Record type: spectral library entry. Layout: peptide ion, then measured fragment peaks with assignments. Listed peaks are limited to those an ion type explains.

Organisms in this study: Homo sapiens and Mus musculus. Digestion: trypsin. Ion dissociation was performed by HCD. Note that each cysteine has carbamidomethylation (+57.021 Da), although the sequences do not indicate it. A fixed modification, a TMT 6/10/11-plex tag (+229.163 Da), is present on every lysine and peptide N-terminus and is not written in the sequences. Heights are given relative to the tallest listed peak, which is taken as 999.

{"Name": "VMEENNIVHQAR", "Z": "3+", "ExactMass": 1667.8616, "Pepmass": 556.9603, "mz_values": [110.07, 175.12, 229.09, 230.17, 237.13, 246.16, 256.14, 266.12, 301.24, 329.24, 357.19, 365.19, 374.21, 460.28, 494.24, 511.27, 589.32, 593.31, 610.34, 690.36, 718.36, 723.42, 832.41, 918.45, 929.43, 946.45, 1042.50], "intensity_values": [362, 407, 62, 648, 108, 121, 331, 125, 63, 326, 166, 93, 300, 410, 116, 891, 499, 98, 999, 126, 400, 189, 617, 138, 141, 586, 72], "ion": ["imm H", "y1", "int NN", "whole tag", "int VH", "y2", "y4(2+)", "int HQ", "a1", "b1", "y3-17", "int VHQ", "y3", "b2", "y4-17", "y4", "b3", "y5-17", "y5", "a4", "b4", "y6", "b5", "a6", "b6-17", "b6", "b7-17"]}
Confidence: near certain

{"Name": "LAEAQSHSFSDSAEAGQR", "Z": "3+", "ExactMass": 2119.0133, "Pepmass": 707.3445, "mz_values": [110.07, 175.12, 197.10, 201.09, 207.09, 225.10, 230.17, 315.26, 343.17, 343.25, 360.20, 414.21, 414.29, 431.23, 474.76, 483.76, 515.34, 518.27, 527.28, 543.33, 560.28, 614.37, 714.43, 718.35, 736.35, 742.43, 801.47, 811.45, 829.46, 833.37, 903.38, 920.40, 1067.47, 1068.47, 1136.49, 1137.49, 1154.50, 1155.50], "intensity_values": [999, 229, 145, 68, 66, 255, 419, 102, 72, 181, 67, 67, 193, 290, 128, 121, 68, 261, 298, 561, 67, 480, 122, 518, 82, 668, 176, 277, 691, 157, 60, 508, 436, 490, 87, 88, 491, 645], "ion": ["imm H", "y1", "int SH-28", "int AE", "int SH-18", "int SH", "whole tag", "a1", "y3-17", "b1", "y3", "y4-17", "b2", "y4", "b7-18(2+)", "b7(2+)", "a3", "b8-18(2+)", "b8(2+)", "b3", "y5", "b4", "a5", "y7", "b12-18(2+)", "b5", "a6", "b6-18", "b6", "y8", "y9-17", "y9", "y10", "y10 isotope", "y11-18", "y11-18 isotope", "y11", "y11 isotope"]}
Confidence: near certain